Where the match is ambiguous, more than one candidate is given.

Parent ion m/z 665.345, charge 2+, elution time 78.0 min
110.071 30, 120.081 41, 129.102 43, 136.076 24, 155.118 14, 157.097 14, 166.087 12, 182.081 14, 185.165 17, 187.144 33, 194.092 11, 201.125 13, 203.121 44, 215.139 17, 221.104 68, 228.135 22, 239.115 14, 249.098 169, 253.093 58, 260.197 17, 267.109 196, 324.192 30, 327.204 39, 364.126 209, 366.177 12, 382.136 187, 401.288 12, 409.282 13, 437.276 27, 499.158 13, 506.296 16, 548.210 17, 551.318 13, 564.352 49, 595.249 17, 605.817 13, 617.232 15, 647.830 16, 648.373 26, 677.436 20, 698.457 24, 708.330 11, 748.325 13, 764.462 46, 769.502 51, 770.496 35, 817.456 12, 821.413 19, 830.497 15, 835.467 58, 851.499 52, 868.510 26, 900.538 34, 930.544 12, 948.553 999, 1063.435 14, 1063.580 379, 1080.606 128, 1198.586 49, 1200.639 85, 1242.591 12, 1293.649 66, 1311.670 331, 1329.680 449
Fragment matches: 401.288 = y3; 564.352 = y4; 677.436 = y5; 764.462 = y6; 851.499 = y7; 948.553 = y8; 1063.580 = y9; 1200.639 = y10; 267.109 = b2; 382.136 = b3; 1198.586 = b10; 930.544 = y8-H2O; 249.098 = b2-H2O; 364.126 = b3-H2O; 548.210 = b5-H2O; 748.325 = b7-H2O; 239.115 = a2; 1329.680 = precursor; 201.125 = internal SI; 253.093 = internal HD; 110.071 = immonium H; 136.076 = immonium Y
Proposed sequence: EHDPSSIYLRI
Match probability: 99%
Could also be: none found
Elemental formula: C59H92N16O19
Share of listed intensity explained: 68%
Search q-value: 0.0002
Protein: HEAT repeat-containing protein 5B (HEATR5B, Q9P2D3)
Position in protein: 754-764
Organism: Homo sapiens
Neutral mass: 1328.675 Da

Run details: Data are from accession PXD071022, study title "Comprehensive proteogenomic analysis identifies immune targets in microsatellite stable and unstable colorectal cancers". The analysed material came from Homo sapiens. Data were acquired on peptides that had not been treated with a protease. Run on Orbitrap Ascend.